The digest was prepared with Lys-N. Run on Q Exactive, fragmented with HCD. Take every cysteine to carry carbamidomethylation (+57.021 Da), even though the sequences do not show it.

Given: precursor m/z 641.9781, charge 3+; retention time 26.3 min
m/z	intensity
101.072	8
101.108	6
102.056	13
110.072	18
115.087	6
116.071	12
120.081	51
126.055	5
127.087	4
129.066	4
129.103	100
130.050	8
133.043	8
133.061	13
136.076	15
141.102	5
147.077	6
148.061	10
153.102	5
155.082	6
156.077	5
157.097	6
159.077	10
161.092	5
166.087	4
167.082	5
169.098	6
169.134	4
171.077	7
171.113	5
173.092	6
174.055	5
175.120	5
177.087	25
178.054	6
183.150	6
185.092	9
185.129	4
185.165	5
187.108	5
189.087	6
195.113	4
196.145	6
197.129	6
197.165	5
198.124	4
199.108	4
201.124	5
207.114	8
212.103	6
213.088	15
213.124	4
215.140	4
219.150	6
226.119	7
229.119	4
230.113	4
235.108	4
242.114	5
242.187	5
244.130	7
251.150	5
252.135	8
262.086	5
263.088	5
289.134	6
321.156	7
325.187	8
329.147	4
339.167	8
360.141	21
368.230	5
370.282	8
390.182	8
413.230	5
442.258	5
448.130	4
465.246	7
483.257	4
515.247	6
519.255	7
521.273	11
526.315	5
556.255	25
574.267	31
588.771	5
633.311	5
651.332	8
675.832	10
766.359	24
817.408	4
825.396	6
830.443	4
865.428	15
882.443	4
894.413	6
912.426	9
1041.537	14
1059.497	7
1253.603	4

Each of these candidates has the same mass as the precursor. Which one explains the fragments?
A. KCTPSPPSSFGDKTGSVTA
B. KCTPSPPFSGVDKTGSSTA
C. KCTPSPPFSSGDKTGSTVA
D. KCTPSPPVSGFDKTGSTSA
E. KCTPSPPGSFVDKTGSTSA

The peptide is KCTPSPPGSFVDKTGSTSA (E).

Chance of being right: 99%
Assigned peaks:
immonium F: 120.081
b5: 574.267
b5-18: 556.255
y2: 177.087
y8: 766.359
y9: 865.428
y2-18: 159.077
y14^2+: 675.832
b9: 912.426
int(PPG): 252.135
y7: 651.332
immonium C(cam): 133.043
b3: 390.182
int(SPPG): 339.167
b10: 1059.497
b2: 289.134
b9-18: 894.413
a1: 101.108
b8: 825.396
int(PGS): 242.114
y13: 1253.603